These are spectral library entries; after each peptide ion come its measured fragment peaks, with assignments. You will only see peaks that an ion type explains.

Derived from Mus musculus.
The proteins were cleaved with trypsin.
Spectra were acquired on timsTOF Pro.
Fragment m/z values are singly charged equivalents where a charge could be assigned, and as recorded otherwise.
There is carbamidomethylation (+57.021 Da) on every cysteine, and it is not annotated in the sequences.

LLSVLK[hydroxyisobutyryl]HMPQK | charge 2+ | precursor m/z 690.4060
#1 [314.205 192] = b3
#2 [372.222 453] = y3
#3 [395.264 134] = b4-H2O
#4 [483.236 120] = internal K[hydroxyisobutyryl]HM
#5 [503.266 278] = y4
#6 [577.316 298] = y9++
#7 [740.488 157] = b6
#8 [854.453 132] = y6
#9 [967.539 536] = y7
#10 [980.593 104] = a8
#11 [1008.588 718] = b8
#12 [1066.604 113] = y8
#13 [1153.630 835] = y9
#14 [1266.722 138] = y10
#15 [1379.803 10000] = prec
Confidence: 90%

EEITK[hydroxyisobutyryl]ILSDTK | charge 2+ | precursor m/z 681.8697
#1 [354.166 609] = b3-H2O
#2 [372.176 716] = b3
#3 [450.218 2701] = y4
#4 [473.224 779] = b4
#5 [542.359 1277] = internal ITK[hydroxyisobutyryl]I
#6 [563.303 4366] = y5
#7 [658.382 851] = y6-H2O
#8 [669.342 2166] = b5-H2O
#9 [676.386 10000] = y6
#10 [687.358 2159] = b5
#11 [782.429 2036] = b6-H2O
#12 [800.443 2284] = b6
#13 [890.511 2337] = y7
#14 [891.519 2462] = y7 13C
#15 [991.567 5706] = y8
#16 [1104.652 4069] = y9
Confidence: 90%